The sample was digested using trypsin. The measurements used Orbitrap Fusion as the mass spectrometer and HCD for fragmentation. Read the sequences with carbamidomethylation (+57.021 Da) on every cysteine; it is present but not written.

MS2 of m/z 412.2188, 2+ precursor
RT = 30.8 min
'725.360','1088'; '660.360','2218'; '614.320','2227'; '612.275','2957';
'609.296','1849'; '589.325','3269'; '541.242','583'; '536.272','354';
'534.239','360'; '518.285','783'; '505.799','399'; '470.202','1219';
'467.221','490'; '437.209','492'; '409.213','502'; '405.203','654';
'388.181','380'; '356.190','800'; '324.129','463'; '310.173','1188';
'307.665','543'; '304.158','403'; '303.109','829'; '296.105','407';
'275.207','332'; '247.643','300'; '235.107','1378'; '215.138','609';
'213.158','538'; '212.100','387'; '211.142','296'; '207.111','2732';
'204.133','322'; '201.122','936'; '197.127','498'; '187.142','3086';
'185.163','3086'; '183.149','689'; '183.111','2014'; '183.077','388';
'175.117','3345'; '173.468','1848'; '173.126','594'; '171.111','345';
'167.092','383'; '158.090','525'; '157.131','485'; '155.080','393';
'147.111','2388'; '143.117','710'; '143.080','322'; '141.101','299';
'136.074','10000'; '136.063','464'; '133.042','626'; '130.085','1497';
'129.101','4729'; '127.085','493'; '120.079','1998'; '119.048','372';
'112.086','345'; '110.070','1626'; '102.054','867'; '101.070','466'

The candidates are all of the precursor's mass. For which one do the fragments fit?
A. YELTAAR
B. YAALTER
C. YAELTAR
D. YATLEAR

Choose B, YAALTER. b and y ion matches: 2 for A, 7 for B, 4 for C and 4 for D.

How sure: 99%
Identified fragments:
y1	175.117
y2	304.158
y3	405.203
y4	518.285
y5	589.325
y6	660.360
b2	235.107
y1-NH3	158.090
y3-NH3	388.181
a2	207.111
Imm-E	102.054
Imm-R-NH3	112.086
Imm-Y	136.074
Further peaks fit a co-eluting peptide: VLAACYK (2+, m/z 412.72): y1 147.111, b2 213.158, y2 310.173, y3 470.202, y4 541.242, y5 612.275, y6 725.360